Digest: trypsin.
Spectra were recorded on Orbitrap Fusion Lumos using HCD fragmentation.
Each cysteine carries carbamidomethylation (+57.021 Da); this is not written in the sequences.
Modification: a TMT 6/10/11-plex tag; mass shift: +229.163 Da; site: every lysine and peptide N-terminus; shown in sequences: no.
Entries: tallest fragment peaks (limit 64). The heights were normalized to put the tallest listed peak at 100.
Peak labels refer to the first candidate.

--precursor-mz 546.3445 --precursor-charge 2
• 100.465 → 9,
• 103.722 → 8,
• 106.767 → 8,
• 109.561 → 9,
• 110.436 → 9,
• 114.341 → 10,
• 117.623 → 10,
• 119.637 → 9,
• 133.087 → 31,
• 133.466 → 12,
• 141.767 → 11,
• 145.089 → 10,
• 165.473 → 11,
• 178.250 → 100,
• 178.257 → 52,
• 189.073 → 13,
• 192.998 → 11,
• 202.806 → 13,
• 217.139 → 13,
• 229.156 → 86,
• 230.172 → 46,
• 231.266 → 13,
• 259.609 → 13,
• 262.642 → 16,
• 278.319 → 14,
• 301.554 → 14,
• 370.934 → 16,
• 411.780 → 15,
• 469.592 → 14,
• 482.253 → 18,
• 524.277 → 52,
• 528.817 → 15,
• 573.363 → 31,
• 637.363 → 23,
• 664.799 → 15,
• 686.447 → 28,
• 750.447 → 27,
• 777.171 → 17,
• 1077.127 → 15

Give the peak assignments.
y2+ 229.156; b2+ 524.277; b3+ 637.363; b4+ 750.447; b3-CH4SO+ 573.363; b4-CH4SO+ 686.447; tag ion 230.172

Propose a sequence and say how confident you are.
- FM(ox)LLLPL | 98%

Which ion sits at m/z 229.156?
Ion: y2+. m/z: 229.156. Corresponds to the last 2 residues (PL), charge 1+.